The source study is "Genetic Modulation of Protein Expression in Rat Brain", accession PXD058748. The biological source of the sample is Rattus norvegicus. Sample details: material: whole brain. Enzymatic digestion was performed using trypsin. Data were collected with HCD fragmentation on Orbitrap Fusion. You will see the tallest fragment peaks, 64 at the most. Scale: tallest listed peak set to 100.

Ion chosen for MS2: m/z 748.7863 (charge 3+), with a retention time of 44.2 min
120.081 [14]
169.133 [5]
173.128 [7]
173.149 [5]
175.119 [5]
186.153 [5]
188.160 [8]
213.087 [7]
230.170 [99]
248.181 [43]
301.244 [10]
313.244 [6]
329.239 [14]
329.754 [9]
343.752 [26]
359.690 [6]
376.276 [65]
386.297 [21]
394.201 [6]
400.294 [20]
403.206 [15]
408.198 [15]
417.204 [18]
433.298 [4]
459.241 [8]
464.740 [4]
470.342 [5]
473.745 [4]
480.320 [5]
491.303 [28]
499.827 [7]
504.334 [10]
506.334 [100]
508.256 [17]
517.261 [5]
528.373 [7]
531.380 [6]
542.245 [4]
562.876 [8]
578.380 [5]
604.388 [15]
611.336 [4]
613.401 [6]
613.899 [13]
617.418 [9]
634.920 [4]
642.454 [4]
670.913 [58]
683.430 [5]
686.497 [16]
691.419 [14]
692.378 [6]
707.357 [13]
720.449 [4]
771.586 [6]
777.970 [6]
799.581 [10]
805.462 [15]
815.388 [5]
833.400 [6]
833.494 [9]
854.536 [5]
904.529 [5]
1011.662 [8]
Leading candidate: [TMT6plex]-VK[TMT6plex]IPDLTDVNSIDK[TMT6plex]
Confidence: high
Lower-ranked matches: none close
Modified residues: a TMT 6/10/11-plex tag on the N-terminus, a TMT 6/10/11-plex tag on K2 and a TMT 6/10/11-plex tag on K14
Mass error: +1.1 ppm
Protein match: Gamma-aminobutyric acid receptor subunit beta-1 (Gabrb1, P15431)
Organism: Rattus norvegicus
Annotation: 213.09 internal-PD, 230.17 cleaved tag, 301.24 a1, 329.24 b1, 343.75 b2++, 376.28 y1, 400.29 b3++, 491.30 y2, 506.33 b5++, 542.25 internal-PDLTD, 562.88 b6++, 604.39 y3, 613.40 b7++, 670.91 b8++, 683.43 internal-K[TMT6plex]IPD, 686.50 b2, 691.42 y4, 720.45 b9++, 771.59 a3, 799.58 b3, 805.46 y5, 904.53 y6, 1011.66 b5